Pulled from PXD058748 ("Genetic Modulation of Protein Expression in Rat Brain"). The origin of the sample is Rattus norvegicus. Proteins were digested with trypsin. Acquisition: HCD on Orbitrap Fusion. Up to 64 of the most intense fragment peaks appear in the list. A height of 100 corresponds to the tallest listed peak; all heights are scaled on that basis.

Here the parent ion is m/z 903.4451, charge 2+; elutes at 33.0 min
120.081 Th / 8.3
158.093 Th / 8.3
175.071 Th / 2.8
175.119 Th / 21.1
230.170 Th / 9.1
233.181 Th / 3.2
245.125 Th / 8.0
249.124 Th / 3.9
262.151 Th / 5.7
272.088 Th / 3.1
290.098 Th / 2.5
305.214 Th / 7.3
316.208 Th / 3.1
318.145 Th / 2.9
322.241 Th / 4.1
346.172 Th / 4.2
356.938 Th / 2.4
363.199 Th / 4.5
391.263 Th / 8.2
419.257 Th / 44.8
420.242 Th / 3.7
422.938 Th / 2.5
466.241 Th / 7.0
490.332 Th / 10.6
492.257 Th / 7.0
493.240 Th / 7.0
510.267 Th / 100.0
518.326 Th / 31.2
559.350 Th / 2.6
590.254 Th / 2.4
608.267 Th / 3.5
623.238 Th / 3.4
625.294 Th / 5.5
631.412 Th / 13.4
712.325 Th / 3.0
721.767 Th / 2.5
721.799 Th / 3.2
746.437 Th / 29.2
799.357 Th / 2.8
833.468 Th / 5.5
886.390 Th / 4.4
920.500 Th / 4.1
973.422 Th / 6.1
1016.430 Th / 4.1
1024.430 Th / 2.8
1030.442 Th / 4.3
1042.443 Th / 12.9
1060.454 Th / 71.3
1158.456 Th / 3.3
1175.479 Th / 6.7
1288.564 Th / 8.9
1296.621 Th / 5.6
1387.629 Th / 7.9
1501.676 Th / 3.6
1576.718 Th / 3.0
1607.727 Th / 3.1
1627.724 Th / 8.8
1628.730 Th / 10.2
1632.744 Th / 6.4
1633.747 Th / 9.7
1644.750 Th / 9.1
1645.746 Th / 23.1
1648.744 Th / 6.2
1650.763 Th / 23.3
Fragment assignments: immonium F = 120.081, y1-NH3 = 158.093, int(SS) = 175.071, y1 = 175.119, y2-NH3 = 245.125, int(FT) = 249.124, y2 = 262.151, int(DSS-H2O) = 272.088, int(DSS) = 290.098, tag ion = 305.214, y3-NH3 = 346.172, y3 = 363.199, a1 = 391.263, b1 = 419.257, a2 = 490.332, y4-H2O = 492.257, y4-NH3 = 493.240, y4 = 510.267, b2 = 518.326, y5-NH3 = 608.267, y5 = 625.294, b3 = 631.412, y6 = 712.325, b4 = 746.437, y7 = 799.357, b5 = 833.468, y8 = 886.390, b6 = 920.500, y9 = 973.422, y10-H2O = 1042.443, y10 = 1060.454, y11-NH3 = 1158.456, y11 = 1175.479, y12 = 1288.564, b10 = 1296.621, y13 = 1387.629
Candidate: [TMTpro]-NVLDSSSSSDFTSR
Probability: 99%
PTMs: a TMTpro tag on the N-terminus | Elemental formula: C68[13C]7H121N19[15N]2O30 | Calculated monoisotopic mass: 1804.8764 Da | Error: -0.4 ppm | Share of listed intensity explained: 74% | Backbone bonds with an ion: 13 of 13 | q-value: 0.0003 | Neutral mass: 1804.876 Da | Order taken from the database: none